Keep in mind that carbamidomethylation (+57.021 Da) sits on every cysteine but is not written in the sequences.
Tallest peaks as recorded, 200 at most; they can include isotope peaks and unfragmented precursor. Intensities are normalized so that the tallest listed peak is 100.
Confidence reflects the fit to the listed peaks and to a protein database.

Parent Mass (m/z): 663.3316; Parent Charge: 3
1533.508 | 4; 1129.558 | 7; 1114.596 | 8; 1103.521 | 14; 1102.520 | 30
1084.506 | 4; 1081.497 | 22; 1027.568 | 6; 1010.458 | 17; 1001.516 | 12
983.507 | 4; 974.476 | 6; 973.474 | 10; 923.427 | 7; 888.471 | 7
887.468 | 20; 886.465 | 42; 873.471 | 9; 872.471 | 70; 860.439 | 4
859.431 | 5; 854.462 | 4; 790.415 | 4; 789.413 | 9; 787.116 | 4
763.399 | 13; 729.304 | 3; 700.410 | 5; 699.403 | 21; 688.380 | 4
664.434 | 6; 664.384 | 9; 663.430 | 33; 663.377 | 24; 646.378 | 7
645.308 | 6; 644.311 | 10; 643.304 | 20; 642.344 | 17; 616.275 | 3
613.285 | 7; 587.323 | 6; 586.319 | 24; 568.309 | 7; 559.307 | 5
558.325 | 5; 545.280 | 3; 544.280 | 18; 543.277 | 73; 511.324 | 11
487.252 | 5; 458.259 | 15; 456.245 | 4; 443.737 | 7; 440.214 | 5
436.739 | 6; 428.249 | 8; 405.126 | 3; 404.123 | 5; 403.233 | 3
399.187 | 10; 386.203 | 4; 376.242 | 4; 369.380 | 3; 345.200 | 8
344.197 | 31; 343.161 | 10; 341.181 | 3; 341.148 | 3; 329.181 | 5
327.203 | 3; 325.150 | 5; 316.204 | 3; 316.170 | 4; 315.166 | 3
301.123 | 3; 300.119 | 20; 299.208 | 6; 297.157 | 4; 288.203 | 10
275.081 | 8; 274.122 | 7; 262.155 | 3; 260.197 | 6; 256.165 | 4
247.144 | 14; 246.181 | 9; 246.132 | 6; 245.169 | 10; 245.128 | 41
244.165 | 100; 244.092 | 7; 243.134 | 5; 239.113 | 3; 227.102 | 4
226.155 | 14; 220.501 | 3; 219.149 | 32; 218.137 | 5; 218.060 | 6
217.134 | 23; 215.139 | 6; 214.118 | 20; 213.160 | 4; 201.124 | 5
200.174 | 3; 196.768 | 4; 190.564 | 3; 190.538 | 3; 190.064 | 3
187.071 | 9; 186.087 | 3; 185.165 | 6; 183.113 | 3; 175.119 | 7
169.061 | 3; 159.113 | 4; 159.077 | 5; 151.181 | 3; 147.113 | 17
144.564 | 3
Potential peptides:
* KEGATVLCGGEPFVPSDPK (0.99)
Formula: C87H138N22O29S
Calculated mass: 1986.9721 Da
Matched intensity: 49%
Precursor neutral mass: 1986.973 Da
Labelled peaks:
* 244.165 = y2
* 543.277 = y5
* 886.465 = y8
* 344.197 = internal PFV
* 1102.520 = b11
* 586.319 = b6
* 699.403 = b7
* 887.468 = y8 iso1
* 300.119 = internal PSD
* 643.304 = internal PFVPSD
* 544.280 = y5 iso1
* 147.113 = y1
* 642.344 = y6
* 226.155 = y2-H2O
* 1103.521 = b11 iso1
* 973.474 = b10
* 644.311 = internal PFVPSD iso1
* 245.169 = y2 iso1
* 399.187 = internal VPSD
* 789.413 = y7
* 345.200 = internal PFV iso1
* 275.081 = internal CGG
* 244.092 = internal GGE
* 1129.558 = y11
* 443.737 = y8++
* 888.471 = y8 iso2
* 568.309 = b6-H2O
* 974.476 = b10 iso1
* 587.323 = b6 iso1
* 404.123 = internal CGGE
* 700.410 = b7 iso1
* 329.181 = internal GATV
* 558.325 = a6
* 859.431 = b8
* 487.252 = b5
* 860.439 = b8 iso1
* 297.157 = b3-H2O
* 790.415 = y7 iso1
* 1084.506 = b11-H2O
* 386.203 = b4
* 545.280 = y5 iso2
* 341.181 = y3-H2O
* 315.166 = b3
* 405.126 = internal CGGE iso1
* 301.123 = internal PSD iso1
* 341.148 = internal GGEP

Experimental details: The sample under study is from Dicentrarchus labrax. Sample conditions: material: liver; time: 85 days of feeding. Proteins were cut into peptides with trypsin. Note that the instrument was Q Exactive.